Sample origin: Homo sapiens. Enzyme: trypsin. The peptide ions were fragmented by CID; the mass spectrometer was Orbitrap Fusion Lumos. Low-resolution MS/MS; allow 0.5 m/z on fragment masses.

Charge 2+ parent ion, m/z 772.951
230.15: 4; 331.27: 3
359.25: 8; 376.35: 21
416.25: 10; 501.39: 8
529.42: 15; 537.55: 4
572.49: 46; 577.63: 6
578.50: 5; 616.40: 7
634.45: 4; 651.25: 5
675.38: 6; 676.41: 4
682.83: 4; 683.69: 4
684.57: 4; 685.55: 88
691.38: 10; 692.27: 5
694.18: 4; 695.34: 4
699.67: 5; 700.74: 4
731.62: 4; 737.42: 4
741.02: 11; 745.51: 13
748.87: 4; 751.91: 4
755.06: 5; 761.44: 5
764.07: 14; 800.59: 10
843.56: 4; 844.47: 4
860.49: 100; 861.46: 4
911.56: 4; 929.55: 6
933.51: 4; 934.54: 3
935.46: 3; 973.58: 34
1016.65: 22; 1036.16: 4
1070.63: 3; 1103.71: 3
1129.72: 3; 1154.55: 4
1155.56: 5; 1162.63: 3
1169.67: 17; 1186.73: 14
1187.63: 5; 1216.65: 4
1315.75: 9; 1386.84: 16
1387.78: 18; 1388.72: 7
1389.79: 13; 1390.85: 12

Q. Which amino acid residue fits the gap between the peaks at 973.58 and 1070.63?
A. Measured gap 97.05 versus residue mass 97.05: a match to proline (P).

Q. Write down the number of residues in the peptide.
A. Its length is 10 residues.

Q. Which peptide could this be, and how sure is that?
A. (+229.16)-EGISEDLPVK(+229.16)
Match confidence: high

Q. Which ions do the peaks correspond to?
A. 331.27 (a1) | 359.25 (b1) | 376.35 (y1) | 416.25 (b2) | 501.39 (a3) | 529.42 (b3) | 572.49 (y3) | 616.40 (b4) | 685.55 (y4) | 745.51 (b5) | 764.07 (parent-H2O 2+) | 800.59 (y5) | 860.49 (b6) | 861.46 (b6 isotope) | 911.56 (y6-H2O) | 929.55 (y6) | 973.58 (b7) | 1016.65 (y7) | 1070.63 (b8) | 1129.72 (y8) | 1169.67 (b9) | 1186.73 (y9) | 1187.63 (y9 isotope)

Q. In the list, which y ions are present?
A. y1, y3, y4, y5, y6, y7, y8 and y9.

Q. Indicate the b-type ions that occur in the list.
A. b1, b2, b3, b4, b5, b6, b7, b8 and b9.

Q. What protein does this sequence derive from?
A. E3 ubiquitin-protein ligase MYCBP2 (MYCBP2, O75592), residues 3380 to 3389.

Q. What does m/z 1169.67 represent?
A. The annotation at m/z 1169.67 is b9, which stands for the first 9 residues (EGISEDLPV), charge 1+.